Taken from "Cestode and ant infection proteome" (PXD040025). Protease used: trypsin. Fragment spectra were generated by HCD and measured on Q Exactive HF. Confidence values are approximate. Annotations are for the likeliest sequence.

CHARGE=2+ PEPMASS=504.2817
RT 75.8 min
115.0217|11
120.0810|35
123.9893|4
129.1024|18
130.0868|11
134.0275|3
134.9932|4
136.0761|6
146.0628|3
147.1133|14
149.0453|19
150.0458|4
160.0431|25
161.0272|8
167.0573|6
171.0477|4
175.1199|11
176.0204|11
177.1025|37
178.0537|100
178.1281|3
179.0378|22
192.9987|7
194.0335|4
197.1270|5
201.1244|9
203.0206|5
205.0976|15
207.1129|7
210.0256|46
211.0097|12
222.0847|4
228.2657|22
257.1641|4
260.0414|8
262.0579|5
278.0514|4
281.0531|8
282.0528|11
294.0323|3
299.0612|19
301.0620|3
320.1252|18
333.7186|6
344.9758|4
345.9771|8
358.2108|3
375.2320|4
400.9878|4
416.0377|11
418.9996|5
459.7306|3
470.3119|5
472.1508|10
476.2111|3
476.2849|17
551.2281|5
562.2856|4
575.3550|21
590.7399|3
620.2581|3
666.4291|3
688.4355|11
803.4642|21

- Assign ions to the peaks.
  175.12,y(1)+
375.23,y(3)+
476.28,y(4)+
575.36,y(5)+
688.44,y(6)+
803.46,y(7)+
205.10,b(2)+
320.13,b(3)+
257.16,y(2)-NH3+
358.21,y(3)-NH3+
177.10,a(2)+
120.08,Imm-F

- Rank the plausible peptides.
    GFDLVTTVR | high, 99%

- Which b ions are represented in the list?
  b2 and b3.